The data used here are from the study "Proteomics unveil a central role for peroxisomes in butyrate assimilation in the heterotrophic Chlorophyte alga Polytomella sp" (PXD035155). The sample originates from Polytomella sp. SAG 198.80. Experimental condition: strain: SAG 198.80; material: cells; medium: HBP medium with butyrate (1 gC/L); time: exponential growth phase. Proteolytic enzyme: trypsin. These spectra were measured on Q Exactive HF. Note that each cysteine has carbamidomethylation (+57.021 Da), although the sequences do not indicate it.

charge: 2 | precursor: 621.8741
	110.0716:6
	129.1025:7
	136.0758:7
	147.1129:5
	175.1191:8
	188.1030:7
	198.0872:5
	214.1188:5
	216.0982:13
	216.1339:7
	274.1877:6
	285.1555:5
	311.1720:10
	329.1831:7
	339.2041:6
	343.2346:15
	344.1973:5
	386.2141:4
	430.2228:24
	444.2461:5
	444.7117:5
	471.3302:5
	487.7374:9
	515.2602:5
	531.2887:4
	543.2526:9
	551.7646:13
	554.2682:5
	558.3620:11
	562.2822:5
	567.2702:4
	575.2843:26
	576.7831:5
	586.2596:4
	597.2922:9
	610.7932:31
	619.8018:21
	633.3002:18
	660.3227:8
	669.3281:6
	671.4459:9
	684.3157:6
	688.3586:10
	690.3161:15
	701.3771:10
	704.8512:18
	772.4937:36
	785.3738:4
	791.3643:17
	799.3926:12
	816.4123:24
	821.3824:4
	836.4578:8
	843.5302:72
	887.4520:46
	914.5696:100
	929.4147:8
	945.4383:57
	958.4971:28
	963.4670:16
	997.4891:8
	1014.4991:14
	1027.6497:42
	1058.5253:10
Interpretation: VTQAATISKPVK
Match confidence: medium, 70%
Competing matches: VTAQATISKPVK - very low, 5%
The peaks leave doubt about the order of one residue pair.
Precursor neutral mass: 1241.734 Da
Fragment annotation (best match): 129.1025 [y1-H2O], 147.1129 [y1], 311.1720 [b3-H2O], 329.1831 [b3], 343.2346 [y3], 471.3302 [y4], 558.3620 [y5], 671.4459 [y6], 772.4937 [y7], 843.5302 [y8], 914.5696 [y9]